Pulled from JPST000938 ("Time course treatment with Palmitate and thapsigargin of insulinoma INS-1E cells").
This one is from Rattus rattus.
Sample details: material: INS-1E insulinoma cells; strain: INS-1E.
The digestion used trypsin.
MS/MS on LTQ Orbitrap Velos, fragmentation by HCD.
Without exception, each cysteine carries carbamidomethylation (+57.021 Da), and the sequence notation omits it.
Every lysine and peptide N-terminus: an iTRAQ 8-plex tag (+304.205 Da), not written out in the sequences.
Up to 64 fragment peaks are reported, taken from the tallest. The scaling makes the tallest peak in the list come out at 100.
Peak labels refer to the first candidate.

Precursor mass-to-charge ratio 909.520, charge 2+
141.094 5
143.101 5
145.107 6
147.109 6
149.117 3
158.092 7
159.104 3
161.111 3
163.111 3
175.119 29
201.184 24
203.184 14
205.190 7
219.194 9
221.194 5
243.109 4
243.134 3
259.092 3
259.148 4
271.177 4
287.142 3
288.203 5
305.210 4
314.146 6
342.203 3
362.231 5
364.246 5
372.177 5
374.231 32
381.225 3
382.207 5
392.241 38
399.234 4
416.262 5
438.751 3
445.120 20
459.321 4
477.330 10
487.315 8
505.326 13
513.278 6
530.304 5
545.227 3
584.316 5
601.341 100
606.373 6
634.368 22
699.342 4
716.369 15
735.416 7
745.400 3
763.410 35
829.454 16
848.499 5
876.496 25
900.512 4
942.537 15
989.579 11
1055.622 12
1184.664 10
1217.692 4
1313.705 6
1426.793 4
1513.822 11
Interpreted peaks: 175.119: y1 +R; 288.203: y2 +L; 416.262: y3 +Q; 530.304: y4 +N; 601.341: y5 +A; 716.369: y6 +D; 829.454: y7 +L; 942.537: y8 +L; 1055.622: y9 +L; 1184.664: y10 +E; 1313.705: y11 +E; 1426.793: y12 +L; 392.241: b1 +S; 505.326: b2 +L; 634.368: b3 +E; 763.410: b4 +E; 876.496: b5 +L; 989.579: b6 +L; 1217.692: b8 +LD; 158.092: y1-NH3; 271.177: y2-NH3; 399.234: y3-NH3; 513.278: y4-NH3; 584.316: y5-NH3; 699.342: y6-NH3; 487.315: b2-H2O; 745.400: b4-H2O; 364.246: a1; 477.330: a2; 606.373: a3; 735.416: a4; 848.499: a5; 900.512: prec-H2O^2+; 243.109: NQ internal; 243.134: LE internal; 259.092: EE internal; 314.146: ANQ internal; 342.203: LLD internal; 372.177: LEE internal; 305.210: tag ion
Putative peptide: SLEELLLDANQLR
Estimated confidence: 99%
Other possibilities: none found
Formula: C72[13C]7H136N21[15N]O26
Explained intensity: 72%
Bonds covered: 12 of 12
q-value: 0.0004
Precursor neutral mass: 1817.025 Da
Residues whose order the peaks leave open: none